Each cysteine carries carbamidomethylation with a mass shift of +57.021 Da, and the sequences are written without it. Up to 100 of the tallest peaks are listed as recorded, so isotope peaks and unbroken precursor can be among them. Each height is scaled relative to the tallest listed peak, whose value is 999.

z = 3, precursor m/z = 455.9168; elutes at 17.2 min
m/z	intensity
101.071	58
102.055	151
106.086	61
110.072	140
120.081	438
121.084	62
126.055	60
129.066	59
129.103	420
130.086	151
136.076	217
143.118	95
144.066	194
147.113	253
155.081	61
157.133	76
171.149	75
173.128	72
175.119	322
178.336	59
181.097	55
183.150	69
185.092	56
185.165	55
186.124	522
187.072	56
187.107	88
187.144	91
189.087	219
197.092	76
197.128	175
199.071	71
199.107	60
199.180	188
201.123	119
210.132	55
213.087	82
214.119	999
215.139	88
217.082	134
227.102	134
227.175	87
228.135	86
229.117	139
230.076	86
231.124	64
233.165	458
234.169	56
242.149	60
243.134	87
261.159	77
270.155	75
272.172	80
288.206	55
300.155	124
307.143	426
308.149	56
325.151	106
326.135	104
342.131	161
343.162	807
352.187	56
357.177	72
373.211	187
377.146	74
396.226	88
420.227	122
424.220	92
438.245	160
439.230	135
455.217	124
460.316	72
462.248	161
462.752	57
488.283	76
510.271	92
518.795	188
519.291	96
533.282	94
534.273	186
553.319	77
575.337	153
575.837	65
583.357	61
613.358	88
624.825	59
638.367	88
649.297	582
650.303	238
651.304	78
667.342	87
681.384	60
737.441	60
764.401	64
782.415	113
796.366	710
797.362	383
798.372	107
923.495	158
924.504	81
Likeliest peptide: DTLLDAVKHPEK
Posterior probability: 0.99
Modifications: none | Formula: C60H100N16O20 | Monoisotopic mass: 1364.7300 Da | Mass error: -1.0 ppm | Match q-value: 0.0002 | From protein: Formate acetyltransferase (VC_1866, Q9KQY1) | Position in protein: 741-752 | Taxon: Vibrio cholerae | Order taken from the database: D1-T2, D5-A6, P10-E11
Ions assigned: 147.113 is y1, 373.211 is y3, 187.107 is y3++, 510.271 is y4, 638.367 is y5, 737.441 is y6, 923.495 is y8, 462.248 is y8++, 518.795 is y9++, 575.337 is y10++, 217.082 is b2, 129.103 is y1-H2O, 130.086 is y1-NH3, 396.226 is y7-NH3++, 199.071 is b2-H2O, 420.227 is b8-NH3++, 189.087 is a2, 102.055 is imm. E, 110.072 is imm. H, 462.752 is y8++ isotope, 575.837 is y10++ isotope, 924.504 is y8 isotope

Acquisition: Sample from Vibrio cholerae O1 biovar El Tor str. N16961. Sample conditions: strain: N16961; material: membrane fraction; fraction: gel band 10. The enzyme used for digestion was trypsin. The peptides were measured on Orbitrap Fusion Lumos.